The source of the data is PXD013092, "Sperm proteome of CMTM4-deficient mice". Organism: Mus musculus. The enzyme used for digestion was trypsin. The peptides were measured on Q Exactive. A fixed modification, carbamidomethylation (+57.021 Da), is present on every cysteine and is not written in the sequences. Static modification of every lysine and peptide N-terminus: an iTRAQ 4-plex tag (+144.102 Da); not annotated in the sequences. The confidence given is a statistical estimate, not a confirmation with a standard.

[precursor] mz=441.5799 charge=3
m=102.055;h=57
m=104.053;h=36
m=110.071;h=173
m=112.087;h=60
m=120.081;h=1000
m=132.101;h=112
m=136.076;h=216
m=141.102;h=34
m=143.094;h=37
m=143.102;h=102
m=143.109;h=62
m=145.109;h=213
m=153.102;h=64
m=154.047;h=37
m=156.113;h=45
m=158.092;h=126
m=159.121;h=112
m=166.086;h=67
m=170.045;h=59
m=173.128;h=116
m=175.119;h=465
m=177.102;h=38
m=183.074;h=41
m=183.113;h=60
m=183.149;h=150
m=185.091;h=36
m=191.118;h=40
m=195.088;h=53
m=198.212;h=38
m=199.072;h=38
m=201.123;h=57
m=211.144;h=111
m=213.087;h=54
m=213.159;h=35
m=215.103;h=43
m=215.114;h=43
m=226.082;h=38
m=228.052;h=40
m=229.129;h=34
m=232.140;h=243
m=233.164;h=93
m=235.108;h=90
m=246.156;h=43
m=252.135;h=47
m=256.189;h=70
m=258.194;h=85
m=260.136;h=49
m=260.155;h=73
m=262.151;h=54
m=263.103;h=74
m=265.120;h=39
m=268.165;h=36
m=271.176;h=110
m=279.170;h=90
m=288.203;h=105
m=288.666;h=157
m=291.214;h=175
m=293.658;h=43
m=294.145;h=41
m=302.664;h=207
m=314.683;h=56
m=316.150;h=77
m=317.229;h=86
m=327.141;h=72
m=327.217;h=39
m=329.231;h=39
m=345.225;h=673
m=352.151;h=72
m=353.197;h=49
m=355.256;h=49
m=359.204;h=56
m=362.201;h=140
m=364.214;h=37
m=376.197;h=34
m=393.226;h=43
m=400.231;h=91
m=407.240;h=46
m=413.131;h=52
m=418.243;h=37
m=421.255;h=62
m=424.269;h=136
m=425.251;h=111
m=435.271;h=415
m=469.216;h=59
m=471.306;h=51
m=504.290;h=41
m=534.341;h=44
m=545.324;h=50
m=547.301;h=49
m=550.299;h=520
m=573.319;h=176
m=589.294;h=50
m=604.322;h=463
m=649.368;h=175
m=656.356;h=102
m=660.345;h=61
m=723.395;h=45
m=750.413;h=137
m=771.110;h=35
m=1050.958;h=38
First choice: SIPMTVDFIR (secure, 99%)
Mods: only the fixed ones; Formula: C57[13C]3H99N14[15N]O16S; Theoretical neutral mass: 1321.7186 Da; Intensity explained: 53%; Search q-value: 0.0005; Protein match: Hypoxanthine-guanine phosphoribosyltransferase (Hprt1, P00493); Protein positions: 92-101; Order not fixed by the main ion series: P3-M4
Fragment matches:
104.053 immonium M
112.087 immonium R-NH3
120.081 immonium F
145.109 whole tag
158.092 y1-NH3
173.128 internal-TV-CO
175.119 y1
183.113 internal-TV-H2O
183.149 internal-IP-CO
201.123 internal-TV
211.144 internal-IP
215.103 internal-VD
232.140 b1
235.108 internal-DF-CO
263.103 internal-DF
271.176 y2-NH3
288.203 y2
316.150 internal-TVD
317.229 a2
327.217 b2-H2O
345.225 b2
418.243 y3-NH3
424.269 b3-H2O
435.271 y3
545.324 a4
550.299 y4
573.319 b4
649.368 y5
656.356 b5-H2O
750.413 y6